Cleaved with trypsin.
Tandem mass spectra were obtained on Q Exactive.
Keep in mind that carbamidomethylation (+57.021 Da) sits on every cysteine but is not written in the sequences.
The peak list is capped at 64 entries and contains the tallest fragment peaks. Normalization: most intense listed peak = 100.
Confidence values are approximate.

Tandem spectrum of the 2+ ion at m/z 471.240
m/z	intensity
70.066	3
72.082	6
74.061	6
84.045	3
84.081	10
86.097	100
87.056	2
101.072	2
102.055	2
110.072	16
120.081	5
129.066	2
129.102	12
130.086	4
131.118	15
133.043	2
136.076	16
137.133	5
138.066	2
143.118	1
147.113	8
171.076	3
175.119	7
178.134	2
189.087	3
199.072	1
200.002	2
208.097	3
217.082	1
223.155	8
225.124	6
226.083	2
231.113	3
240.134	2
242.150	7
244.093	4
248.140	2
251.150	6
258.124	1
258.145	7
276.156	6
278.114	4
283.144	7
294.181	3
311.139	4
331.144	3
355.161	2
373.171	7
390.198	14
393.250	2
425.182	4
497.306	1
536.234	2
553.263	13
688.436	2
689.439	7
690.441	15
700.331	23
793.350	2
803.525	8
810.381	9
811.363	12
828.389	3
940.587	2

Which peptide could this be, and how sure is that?
IQFYNEK (prob. 99%)

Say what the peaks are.
y(1) +K (147.113), y(2) +E (276.156), y(3) +N (390.198), y(4) +Y (553.263), y(5) +F (700.331), y(6) +Q (828.389), b(2) +IQ (242.150), y(1)-H2O (129.102), y(1)-NH3 (130.086), y(2)-H2O (258.145), y(3)-NH3 (373.171), y(4)-NH3 (536.234), y(6)-H2O (810.381), y(6)-NH3 (811.363), b(2)-NH3 (225.124), internal NE-H2O (226.083), internal NE (244.093), internal YN (278.114), internal FY-CO (283.144), internal FY (311.139), internal FYN (425.182), E-H2O immonium (84.045), K-NH3 immonium (84.081), L/I immonium (86.097), N immonium (87.056), Q immonium (101.072), E immonium (102.055), F immonium (120.081), Y immonium (136.076)

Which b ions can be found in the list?
b2.